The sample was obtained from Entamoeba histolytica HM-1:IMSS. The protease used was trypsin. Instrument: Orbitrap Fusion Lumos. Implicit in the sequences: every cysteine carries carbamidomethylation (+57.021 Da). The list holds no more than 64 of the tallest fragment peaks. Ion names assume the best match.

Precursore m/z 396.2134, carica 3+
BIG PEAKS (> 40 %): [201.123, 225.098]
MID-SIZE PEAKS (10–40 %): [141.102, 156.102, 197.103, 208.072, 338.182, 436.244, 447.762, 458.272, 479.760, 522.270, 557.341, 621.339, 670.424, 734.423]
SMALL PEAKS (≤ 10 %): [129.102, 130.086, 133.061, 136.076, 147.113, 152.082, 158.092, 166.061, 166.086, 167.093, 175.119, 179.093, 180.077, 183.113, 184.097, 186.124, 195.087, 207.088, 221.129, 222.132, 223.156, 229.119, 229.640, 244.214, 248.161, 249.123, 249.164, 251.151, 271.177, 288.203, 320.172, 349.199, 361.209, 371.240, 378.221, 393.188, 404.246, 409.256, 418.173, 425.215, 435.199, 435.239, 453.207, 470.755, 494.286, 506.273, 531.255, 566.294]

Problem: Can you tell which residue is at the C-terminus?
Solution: Arginine, R.

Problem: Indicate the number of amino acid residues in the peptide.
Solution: Residue count: 10.

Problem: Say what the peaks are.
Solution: 175.119 (y1), 288.203 (y2), 435.239 (y3), 522.270 (y4), 621.339 (y5), 734.423 (y6), 436.244 (y7^2), 479.760 (y8^2), 229.119 (b2), 453.207 (b4), 566.294 (b5), 158.092 (y1-NH3), 271.177 (y2-NH3), 371.240 (y3-CH4SO), 458.272 (y4-CH4SO), 557.341 (y5-CH4SO), 670.424 (y6-CH4SO), 404.246 (y7-CH4SO^2), 447.762 (y8-CH4SO^2), 470.755 (y8-H2O^2), 435.199 (b4-H2O), 201.123 (a2), 425.215 (a4), 197.103 (internal SH-CO), 207.088 (internal SH-H2O), 223.156 (internal HI-CO), 225.098 (internal SH), 251.151 (internal HI), 320.172 (internal ISH-H2O), 338.182 (internal ISH)

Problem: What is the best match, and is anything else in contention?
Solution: DISHIVSM(+15.99)LR
Match confidence: very strong, 99%